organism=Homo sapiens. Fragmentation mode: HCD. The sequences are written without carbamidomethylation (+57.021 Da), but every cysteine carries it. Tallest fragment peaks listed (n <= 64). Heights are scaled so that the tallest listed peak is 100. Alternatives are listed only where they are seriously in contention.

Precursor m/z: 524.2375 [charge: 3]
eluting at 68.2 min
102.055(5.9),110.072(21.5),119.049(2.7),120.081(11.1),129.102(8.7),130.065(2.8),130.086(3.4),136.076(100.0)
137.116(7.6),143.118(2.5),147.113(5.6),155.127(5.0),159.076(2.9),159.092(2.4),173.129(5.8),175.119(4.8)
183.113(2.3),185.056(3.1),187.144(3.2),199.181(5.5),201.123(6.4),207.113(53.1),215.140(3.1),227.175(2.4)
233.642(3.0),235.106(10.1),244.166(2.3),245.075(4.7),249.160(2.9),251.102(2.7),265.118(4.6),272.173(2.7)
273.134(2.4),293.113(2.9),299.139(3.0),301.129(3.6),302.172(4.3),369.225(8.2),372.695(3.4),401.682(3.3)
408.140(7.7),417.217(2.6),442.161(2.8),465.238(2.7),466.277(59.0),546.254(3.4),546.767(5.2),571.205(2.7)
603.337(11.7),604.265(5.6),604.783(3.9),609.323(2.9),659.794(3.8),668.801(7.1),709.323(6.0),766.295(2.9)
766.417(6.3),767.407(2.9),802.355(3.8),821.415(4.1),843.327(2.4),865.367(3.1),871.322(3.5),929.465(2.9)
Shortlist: {"AYEDYYYHPPPR": "99%"}
PTMs: none; Calculated monoisotopic mass: 1569.6888 Da; Precursor error: +1.2 ppm; Matched intensity: 68%; Observed mass: 1569.691 Da; Order taken from the database: A1-Y2, E3-D4
Fragment assignments: y1 +R (175.119) | y2 +P (272.173) | y3 +P (369.225) | y4 +P (466.277) | y4++ (233.642) | y5 +H (603.337) | y5++ (302.172) | y7 +YY (929.465) | y7++ (465.238) | y8++ +Y (546.767) | y10++ +ED (668.801) | b2 +AY (235.106) | y10-H2O++ (659.794) | a2 (207.113) | int. ED (245.075) | int. YE-CO (265.118) | int. YH-CO (273.134) | int. YE (293.113) | int. YH (301.129) | int. YED (408.140) | int. DYY (442.161) | int. YEDY (571.205) | imm E (102.055) | imm H (110.072) | imm Y (136.076)